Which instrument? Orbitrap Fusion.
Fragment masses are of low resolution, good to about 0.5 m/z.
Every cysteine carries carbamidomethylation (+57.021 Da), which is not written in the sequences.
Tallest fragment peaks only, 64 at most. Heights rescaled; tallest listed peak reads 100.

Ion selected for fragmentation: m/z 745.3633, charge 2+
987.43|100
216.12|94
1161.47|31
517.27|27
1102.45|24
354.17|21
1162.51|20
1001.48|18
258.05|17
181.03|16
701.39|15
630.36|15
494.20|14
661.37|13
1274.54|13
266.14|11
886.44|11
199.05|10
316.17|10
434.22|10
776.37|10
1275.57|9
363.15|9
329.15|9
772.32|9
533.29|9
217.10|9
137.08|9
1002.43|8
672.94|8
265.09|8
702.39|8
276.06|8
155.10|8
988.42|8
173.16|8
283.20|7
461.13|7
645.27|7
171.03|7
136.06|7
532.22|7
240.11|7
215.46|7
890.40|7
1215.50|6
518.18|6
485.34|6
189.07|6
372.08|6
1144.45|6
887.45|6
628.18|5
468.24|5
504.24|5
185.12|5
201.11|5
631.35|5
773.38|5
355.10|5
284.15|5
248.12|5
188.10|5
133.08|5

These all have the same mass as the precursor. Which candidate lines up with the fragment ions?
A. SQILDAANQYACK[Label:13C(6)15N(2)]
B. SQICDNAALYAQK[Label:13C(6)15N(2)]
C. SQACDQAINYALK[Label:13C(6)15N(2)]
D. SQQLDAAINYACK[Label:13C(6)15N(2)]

B, sequence SQICDNAALYAQK[Label:13C(6)15N(2)]. b and y ions that find a matching peak: 7 for A, 13 for B, 5 for C and 6 for D.

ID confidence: near certain
Assigned peaks:
- b2, 216.12
- y10, 1161.47
- y4, 517.27
- y3, 354.17
- y10 isotope, 1162.51
- y9, 1001.48
- y6, 701.39
- y5, 630.36
- y11, 1274.54
- y2-NH3, 266.14
- y8, 886.44
- b2-NH3, 199.05
- y11 isotope, 1275.57
- b3, 329.15
- y7, 772.32
- y1-H2O, 137.08
- y9 isotope, 1002.43
- y2-H2O, 265.09
- y6 isotope, 702.39
- y1, 155.10
- y2, 283.20
- a4, 461.13
- Y immonium, 136.06
- y4 isotope, 518.18
- y10-NH3, 1144.45
- y8 isotope, 887.45
- y5 isotope, 631.35
- y7 isotope, 773.38
- y3 isotope, 355.10
- a2, 188.10